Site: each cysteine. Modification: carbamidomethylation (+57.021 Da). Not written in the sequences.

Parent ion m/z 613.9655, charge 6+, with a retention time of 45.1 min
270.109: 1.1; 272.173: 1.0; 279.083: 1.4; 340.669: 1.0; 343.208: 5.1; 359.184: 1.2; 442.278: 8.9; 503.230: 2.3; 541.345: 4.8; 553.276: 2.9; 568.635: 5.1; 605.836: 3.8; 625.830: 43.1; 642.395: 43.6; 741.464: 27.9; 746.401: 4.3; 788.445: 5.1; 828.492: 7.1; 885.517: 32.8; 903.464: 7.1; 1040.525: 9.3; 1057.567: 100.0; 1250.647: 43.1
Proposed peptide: YTTTDSGAPVASDEHSLSVGPDGAIPLHDHYLVEK
Estimated confidence: 0.60
Peak identities:
788.45,y6
903.46,y7
1040.53,y8
1250.65,y10
625.83,y10^2+
746.40,y13^2+
568.64,y15^3+
270.11,int. GPD
Probably mixed in: VAGDGSVTVVAPR, 2+, precursor 614.34. Ions: y2 272.17, y4 442.28, y6 642.40, y7 741.46, y9 885.52, y11 1057.57

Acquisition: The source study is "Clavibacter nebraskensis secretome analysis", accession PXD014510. Sample species: Clavibacter nebraskensis NCPPB 2581. The enzyme used for digestion was trypsin. Source instrument: Q Exactive.